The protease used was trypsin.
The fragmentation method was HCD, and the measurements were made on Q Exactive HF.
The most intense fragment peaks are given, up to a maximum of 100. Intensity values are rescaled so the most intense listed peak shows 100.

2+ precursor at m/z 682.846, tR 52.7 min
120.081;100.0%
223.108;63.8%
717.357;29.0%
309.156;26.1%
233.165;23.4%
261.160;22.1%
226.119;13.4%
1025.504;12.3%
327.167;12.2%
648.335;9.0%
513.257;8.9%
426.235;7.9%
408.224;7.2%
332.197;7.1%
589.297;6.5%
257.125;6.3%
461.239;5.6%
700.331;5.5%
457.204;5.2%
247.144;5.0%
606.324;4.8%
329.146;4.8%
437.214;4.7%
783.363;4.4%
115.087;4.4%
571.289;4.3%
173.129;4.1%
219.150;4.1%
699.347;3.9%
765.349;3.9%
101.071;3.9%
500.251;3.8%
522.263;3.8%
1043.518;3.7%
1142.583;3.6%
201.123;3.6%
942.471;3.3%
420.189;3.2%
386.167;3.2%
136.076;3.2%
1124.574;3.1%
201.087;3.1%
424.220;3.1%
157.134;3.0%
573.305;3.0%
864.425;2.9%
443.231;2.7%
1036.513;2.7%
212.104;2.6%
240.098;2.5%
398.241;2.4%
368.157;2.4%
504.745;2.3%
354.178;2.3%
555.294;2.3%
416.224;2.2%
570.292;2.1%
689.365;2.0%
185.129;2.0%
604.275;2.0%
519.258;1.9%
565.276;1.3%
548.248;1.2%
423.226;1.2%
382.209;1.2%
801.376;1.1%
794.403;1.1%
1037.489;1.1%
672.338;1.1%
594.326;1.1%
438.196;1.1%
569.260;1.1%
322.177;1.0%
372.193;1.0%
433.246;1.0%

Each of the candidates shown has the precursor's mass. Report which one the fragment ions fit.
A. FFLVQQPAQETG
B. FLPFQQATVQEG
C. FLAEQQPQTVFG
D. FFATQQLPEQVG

C. Matched b and y ions stand at 1 for A, 1 for B, 12 for C and 0 for D.

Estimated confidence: near certain
Peak annotations: 120.08 -> immonium F, 223.11 -> y2, 717.36 -> b6, 309.16 -> internal-PQT-H2O, 233.17 -> a2, 261.16 -> b2, 226.12 -> internal-QP, 1025.50 -> b9-H2O, 327.17 -> internal-PQT, 648.34 -> y6, 426.24 -> internal-PQTV, 332.20 -> b3, 589.30 -> b5, 257.13 -> internal-QQ, 461.24 -> b4, 700.33 -> b6-NH3, 457.20 -> internal-AEQQ, 247.14 -> internal-VF, 329.15 -> internal-AEQ, 571.29 -> b5-H2O, 173.13 -> internal-TV-CO, 219.15 -> internal-VF-CO, 699.35 -> b6-H2O, 101.07 -> immonium Q, 1043.52 -> b9, 1142.58 -> b10, 201.12 -> internal-TV, 942.47 -> b8, 386.17 -> internal-EQQ, 1124.57 -> b10-H2O, 201.09 -> internal-AE, 157.13 -> internal-LA-CO, 573.31 -> internal-PQTVF, 443.23 -> b4-H2O, 368.16 -> internal-EQQ-H2O, 354.18 -> internal-QQP, 689.37 -> a6, 185.13 -> internal-LA, 423.23 -> y4, 322.18 -> y3, 433.25 -> a4